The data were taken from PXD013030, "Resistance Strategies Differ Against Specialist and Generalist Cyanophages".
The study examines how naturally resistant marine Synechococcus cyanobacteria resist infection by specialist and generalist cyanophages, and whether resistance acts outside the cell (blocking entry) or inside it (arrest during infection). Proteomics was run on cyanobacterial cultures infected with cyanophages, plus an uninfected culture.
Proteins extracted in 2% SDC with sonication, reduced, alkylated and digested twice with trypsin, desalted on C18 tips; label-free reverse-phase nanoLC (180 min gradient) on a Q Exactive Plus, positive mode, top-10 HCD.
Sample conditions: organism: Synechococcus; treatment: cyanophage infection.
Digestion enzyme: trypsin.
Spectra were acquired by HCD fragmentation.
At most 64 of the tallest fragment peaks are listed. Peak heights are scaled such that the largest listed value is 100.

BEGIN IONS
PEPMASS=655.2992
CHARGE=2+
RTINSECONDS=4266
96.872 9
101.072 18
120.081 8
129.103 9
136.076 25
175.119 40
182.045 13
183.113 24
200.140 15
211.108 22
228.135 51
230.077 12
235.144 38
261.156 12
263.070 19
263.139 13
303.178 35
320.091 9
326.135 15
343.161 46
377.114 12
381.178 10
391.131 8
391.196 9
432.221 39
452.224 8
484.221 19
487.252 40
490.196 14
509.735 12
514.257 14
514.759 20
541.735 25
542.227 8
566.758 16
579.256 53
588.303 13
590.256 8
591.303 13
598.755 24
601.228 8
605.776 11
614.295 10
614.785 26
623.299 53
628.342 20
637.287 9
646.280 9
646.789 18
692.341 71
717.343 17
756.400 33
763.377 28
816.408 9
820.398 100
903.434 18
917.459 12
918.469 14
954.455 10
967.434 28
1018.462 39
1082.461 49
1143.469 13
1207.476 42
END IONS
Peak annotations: 175.119 y_1 +R, 303.178 y_2 +Q, 432.221 y_3 +E, 579.256 y_4 +M(+15.99), 692.341 y_5 +L, 763.377 y_6 +A, 820.398 y_7 +G, 967.434 y_8 +M(+15.99), 484.221 y_8 2+, 1082.461 y_9 +D, 541.735 y_9 2+, 598.755 y_10 2+ +N, 228.135 b_2 +LN, 343.161 b_3 +D, 490.196 b_4 +M(+15.99), 628.342 y_5-CH4SO, 756.400 y_7-CH4SO, 903.434 y_8-CH4SO, 452.224 y_8-CH4SO 2+, 1018.462 y_9-CH4SO, 509.735 y_9-CH4SO 2+, 566.758 y_10-CH4SO 2+, 211.108 b_2-NH3, 326.135 b_3-NH3, 601.228 b_6-NH3, 200.140 a_2, 623.299 p-CH4SO 2+, 646.789 p-NH3 2+, 230.077 ND internal, 263.070 DM(+15.99) internal, 320.091 DM(+15.99)G internal, 377.114 NDM(+15.99) internal, 391.131 DM(+15.99)GA internal, 101.072 imm. Q
Sequences that fit: {"LNDM(+15.99)GALM(+15.99)EQR": "99%"}
Mods: oxidation on M4 and oxidation on M8; Mass error: +2.8 ppm; Matched intensity: 68%; Bond coverage: 10 of 10; Neutral mass: 1308.584 Da; Residues the ladder does not order: none